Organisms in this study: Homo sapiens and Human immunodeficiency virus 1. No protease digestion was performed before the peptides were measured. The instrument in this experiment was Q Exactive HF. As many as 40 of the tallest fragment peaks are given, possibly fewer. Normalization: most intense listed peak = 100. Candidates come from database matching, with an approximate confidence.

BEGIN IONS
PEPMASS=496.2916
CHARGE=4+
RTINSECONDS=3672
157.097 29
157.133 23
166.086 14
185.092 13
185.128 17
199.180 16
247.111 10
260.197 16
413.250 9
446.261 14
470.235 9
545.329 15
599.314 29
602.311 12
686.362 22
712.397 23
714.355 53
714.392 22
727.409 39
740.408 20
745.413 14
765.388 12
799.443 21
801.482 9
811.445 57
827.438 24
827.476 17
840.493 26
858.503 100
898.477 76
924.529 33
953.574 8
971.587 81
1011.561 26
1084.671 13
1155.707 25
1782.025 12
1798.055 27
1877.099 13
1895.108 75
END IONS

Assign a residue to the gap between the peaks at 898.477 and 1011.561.
The match is leucine or isoleucine (L/I): gap 113.084, residue mass 113.084.

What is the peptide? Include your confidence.
SPERPFLAILGGAKVADKI
Match probability: 99%

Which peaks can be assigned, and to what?
  157.097 a2+
  157.133 internal LA-CO
  185.092 b2+
  185.128 internal LA
  260.197 y2+
  446.261 y4+
  470.235 b4+
  545.329 y5+
  686.362 a6+
  714.355 b6+
  740.408 internal PERPFL
  799.443 a7+
  801.482 y8+
  827.438 b7+
  840.493 y9-H2O+
  858.503 y9+
  898.477 b8+
  953.574 y10-H2O+
  971.587 y10+
  1011.561 b9+
  1084.671 y11+
  1155.707 y12+
  1798.055 y17+
  1877.099 y18-H2O+
  1895.108 y18+

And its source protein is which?
Phosphoglycerate kinase 1 (PGK1, P00558, Homo sapiens), residues 203 to 221.

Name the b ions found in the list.
b2, b4, b6, b7, b8 and b9.

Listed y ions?
y2, y4, y5, y8, y9, y10, y11, y12, y17 and y18.